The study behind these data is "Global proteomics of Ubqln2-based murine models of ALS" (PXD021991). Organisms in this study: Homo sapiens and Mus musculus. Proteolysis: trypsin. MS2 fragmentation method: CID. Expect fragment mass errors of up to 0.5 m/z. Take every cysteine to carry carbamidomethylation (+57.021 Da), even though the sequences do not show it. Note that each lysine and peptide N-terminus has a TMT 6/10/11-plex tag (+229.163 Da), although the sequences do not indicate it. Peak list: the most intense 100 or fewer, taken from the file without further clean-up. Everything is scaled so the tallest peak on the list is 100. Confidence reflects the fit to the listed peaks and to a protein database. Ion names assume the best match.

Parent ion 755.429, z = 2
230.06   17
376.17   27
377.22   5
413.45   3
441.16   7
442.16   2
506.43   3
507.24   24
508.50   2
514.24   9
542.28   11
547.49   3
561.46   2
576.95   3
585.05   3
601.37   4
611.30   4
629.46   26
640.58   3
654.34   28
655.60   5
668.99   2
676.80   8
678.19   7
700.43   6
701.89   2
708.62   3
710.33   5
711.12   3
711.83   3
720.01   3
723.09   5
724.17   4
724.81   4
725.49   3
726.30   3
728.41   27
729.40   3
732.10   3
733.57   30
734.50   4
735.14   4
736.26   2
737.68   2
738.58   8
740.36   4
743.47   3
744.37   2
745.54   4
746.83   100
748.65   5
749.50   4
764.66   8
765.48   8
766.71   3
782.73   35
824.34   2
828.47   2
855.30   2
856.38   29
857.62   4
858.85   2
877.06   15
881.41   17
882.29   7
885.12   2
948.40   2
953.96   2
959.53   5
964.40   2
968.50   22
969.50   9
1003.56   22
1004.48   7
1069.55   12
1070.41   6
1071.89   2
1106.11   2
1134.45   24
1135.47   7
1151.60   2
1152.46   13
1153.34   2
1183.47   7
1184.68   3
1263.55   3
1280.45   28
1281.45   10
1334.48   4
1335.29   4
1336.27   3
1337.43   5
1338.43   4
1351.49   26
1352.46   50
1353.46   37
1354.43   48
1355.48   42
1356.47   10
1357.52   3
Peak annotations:
- 376.17: y1
- 507.24: y2
- 654.34: y3
- 782.73: y4
- 881.41: y5
- 968.50: y6
- 1069.55: y7
- 1183.47: y8
- 542.28: b3
- 629.46: b4
- 728.41: b5
- 856.38: b6
- 1003.56: b7
- 1134.45: b8
- 765.48: y4-NH3
- 611.30: b4-H2O
- 710.33: b5-H2O
- 514.24: a3
- 377.22: y1 isotope
- 729.40: b5 isotope
- 882.29: y5 isotope
- 969.50: y6 isotope
- 1004.48: b7 isotope
- 1070.41: y7 isotope
- 1135.47: b8 isotope
ID: PNTSVQFMK
How sure: confident, 99%
Mods: only the fixed ones
Molecular formula: C62[13C]8H114N14[15N]2O18S
Theoretical neutral mass: 1508.8427 Da
Bonds covered: 8 of 8
Protein match: Fatty acid synthase (Fasn, P19096)
Residues: 194-202